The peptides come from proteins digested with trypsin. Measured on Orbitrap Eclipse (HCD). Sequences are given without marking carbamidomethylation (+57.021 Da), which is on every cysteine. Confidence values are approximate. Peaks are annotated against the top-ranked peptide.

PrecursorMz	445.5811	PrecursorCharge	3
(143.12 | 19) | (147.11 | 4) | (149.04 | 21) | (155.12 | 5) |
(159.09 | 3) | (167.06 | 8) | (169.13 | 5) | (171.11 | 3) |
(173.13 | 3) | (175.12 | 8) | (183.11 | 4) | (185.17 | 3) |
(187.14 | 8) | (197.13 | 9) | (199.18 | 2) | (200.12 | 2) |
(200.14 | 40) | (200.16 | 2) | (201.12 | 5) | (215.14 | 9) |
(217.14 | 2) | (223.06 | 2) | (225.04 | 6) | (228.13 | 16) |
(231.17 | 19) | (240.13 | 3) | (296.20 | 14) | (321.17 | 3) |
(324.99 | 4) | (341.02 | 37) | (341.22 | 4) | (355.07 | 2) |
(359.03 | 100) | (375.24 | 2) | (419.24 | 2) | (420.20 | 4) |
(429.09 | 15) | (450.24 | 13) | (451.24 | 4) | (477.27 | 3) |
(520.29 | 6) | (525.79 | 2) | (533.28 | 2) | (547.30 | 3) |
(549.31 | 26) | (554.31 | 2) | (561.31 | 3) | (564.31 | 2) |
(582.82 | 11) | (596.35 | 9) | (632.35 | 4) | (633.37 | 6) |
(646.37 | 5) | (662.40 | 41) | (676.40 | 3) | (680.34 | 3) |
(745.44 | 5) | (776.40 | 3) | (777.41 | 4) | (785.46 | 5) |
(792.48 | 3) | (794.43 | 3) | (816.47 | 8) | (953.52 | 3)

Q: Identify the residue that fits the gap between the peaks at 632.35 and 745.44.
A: The interval measures 113.09 and matches leucine or isoleucine (L/I), residue mass 113.08.

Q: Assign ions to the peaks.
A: a2+ at 143.12, Imm-W at 159.09, b2+ at 171.11, y1+ at 175.12, a3+ at 200.14, b3+ at 228.13, y3+ at 375.24, int. PHAI at 419.24, y8++ at 477.27, y9++ at 525.79, y10++ at 554.31, y4+ at 561.31, y11++ at 582.82, y5+ at 632.35, y6+ at 745.44, y7+ at 816.47, y8+ at 953.52

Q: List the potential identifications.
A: GLGGPHAIAWISR
Probability: 99%

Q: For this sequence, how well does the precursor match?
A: The m/z calculates to 445.5824, so the error is -3.0 ppm.

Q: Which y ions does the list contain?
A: y1, y3, y4, y5, y6, y7, y8, y9, y10 and y11.

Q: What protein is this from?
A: Deoxyhypusine hydroxylase (DOHH, G3HSJ6), residues 95 to 107.